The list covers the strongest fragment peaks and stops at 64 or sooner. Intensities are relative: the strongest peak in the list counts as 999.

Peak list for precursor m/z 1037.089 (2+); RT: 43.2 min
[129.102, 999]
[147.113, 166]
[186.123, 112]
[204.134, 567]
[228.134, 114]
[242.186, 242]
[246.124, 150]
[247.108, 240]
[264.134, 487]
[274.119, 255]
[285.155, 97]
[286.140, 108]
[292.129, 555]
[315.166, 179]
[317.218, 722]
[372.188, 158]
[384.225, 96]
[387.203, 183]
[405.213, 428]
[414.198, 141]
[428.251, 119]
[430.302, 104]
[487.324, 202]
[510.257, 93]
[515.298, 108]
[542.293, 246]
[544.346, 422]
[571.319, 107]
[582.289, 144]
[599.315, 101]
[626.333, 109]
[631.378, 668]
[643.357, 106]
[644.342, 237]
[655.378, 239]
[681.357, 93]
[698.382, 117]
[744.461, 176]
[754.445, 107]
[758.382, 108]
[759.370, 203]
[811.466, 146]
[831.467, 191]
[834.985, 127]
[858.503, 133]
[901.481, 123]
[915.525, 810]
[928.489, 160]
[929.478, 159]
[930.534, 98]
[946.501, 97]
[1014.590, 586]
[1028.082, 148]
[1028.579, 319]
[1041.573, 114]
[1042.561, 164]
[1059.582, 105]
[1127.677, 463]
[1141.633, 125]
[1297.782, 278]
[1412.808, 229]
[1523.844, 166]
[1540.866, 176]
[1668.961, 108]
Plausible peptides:
- QYLKQDGIIVGNISGGILGK - high, 99%
Elemental formula: C93H157N25O28 | Calculated monoisotopic mass: 2072.1630 Da | Explained intensity: 84% | Backbone bonds with an ion: 17 of 19
Fragment ions:
129.102	y(1)-H2O
147.113	y(1)
186.123	y(2)-H2O
204.134	y(2)
228.134	NI internal
242.186	LK internal
264.134	a(2)
274.119	b(2)-H2O
285.155	GNI internal
286.140	DGI internal
292.129	b(2)
315.166	NIS internal
317.218	y(3)
372.188	KQD internal
384.225	IVGN internal
387.203	b(3)-H2O
405.213	b(3)
414.198	QDGI internal
430.302	y(4)
487.324	y(5)
515.298	b(4)-H2O
544.346	y(6)
571.319	b(10)-NH3(2+)
631.378	y(7)
643.357	b(5)-H2O
644.342	b(5)-NH3
744.461	y(8)
758.382	b(6)-H2O
759.370	b(6)-NH3
834.985	y(17)(2+)
858.503	y(9)
915.525	y(10)
928.489	b(8)-H2O
929.478	b(8)-NH3
946.501	b(8)
1014.590	y(11)
1028.082	prec-H2O(2+)
1028.579	prec-NH3(2+)
1041.573	b(9)-H2O
1042.561	b(9)-NH3
1059.582	b(9)
1127.677	y(12)
1141.633	b(10)-NH3
1297.782	y(14)
1412.808	y(15)
1523.844	y(16)-NH3
1540.866	y(16)
1668.961	y(17)

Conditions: Species: Prevotella intermedia ATCC 25611 = DSM 20706. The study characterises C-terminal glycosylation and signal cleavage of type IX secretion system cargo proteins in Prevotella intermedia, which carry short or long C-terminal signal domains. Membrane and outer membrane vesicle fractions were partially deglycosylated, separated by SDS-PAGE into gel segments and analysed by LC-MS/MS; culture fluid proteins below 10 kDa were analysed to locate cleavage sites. The sample: strain: ATCC 25611; medium: brain-heart infusion and tryptic soy broth with hemin, vitamin K and cysteine; time: 24 h growth. Protein digestion was performed with trypsin. Note that the instrument was Orbitrap Fusion Lumos.